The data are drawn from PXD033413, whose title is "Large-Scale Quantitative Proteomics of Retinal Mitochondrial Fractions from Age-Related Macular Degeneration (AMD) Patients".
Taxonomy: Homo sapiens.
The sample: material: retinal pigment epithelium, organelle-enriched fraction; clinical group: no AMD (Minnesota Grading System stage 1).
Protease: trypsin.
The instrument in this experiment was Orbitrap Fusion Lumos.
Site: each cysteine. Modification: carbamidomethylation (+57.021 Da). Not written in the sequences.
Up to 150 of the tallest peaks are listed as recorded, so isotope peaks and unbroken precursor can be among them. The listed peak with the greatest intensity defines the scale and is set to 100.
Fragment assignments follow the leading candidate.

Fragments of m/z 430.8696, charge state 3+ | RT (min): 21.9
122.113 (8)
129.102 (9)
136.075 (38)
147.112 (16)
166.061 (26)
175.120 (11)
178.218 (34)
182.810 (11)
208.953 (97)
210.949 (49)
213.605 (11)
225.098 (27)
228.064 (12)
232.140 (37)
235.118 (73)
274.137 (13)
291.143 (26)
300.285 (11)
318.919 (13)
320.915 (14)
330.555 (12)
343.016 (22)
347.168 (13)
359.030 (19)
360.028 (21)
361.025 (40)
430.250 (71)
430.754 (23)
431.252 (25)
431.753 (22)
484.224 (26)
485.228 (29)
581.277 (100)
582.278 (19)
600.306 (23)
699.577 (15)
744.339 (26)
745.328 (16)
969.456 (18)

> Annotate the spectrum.
175.120 is y_1, 232.140 is y_2, 347.168 is y_3, 484.224 is y_4, 581.277 is y_5, 291.143 is y_5^2, 744.339 is y_6, 969.456 is y_8, 485.228 is y_8^2, 235.118 is b_2, 274.137 is b_5^2, 225.098 is int. HS, 136.075 is Imm-Y, 582.278 is y_5 isotope

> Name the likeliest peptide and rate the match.
PHSPQYPHDGR 99%

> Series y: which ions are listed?
y1, y2, y3, y4, y5, y6 and y8.